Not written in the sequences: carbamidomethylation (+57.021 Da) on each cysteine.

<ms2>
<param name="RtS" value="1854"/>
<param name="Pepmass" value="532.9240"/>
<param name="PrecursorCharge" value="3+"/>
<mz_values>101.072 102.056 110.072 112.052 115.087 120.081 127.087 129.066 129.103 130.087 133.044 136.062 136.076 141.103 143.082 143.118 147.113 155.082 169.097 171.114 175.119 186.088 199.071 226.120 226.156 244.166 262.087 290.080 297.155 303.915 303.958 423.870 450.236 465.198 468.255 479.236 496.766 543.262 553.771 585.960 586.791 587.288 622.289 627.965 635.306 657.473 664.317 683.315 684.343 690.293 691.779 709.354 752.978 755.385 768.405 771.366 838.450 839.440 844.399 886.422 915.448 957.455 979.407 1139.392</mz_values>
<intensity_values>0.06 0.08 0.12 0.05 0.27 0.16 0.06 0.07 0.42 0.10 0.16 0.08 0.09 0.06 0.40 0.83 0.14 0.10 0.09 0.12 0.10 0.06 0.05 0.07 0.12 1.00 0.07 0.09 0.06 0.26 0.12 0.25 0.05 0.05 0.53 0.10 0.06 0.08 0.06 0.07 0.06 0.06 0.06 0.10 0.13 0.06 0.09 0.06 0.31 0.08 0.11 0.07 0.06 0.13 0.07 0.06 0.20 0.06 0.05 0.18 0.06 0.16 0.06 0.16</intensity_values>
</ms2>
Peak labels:
143.082	b2
684.343	y6
115.087	a2
886.422	y8
957.455	y9
635.306	y12++
755.385	y7
110.072	immonium H
175.119	y1
479.236	y9++
543.262	y10++
622.289	b8-H2O
587.288	y5
186.088	AGG internal
101.072	immonium Q
683.315	y14-H2O++
450.236	y4
ID: AAAGGPSQAMAPHTSSR
Estimated confidence: almost certain
PTMs: none
Molecular formula: C64H105N23O23S
Monoisotopic mass: 1595.7474 Da
Explained intensity: 25%
Bond coverage: 10 of 16
Order not shown by the fragments: A3-G5, P6-S7, T14-S16

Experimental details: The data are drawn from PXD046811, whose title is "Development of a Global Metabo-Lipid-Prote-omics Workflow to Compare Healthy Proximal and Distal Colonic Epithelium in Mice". Organism: Mus musculus. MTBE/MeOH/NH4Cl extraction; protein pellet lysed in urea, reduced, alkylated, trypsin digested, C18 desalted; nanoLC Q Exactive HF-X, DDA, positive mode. Sample conditions: genotype: wild type; health: healthy. Proteolysis was carried out with trypsin. Setup: Q Exactive HF-X, HCD.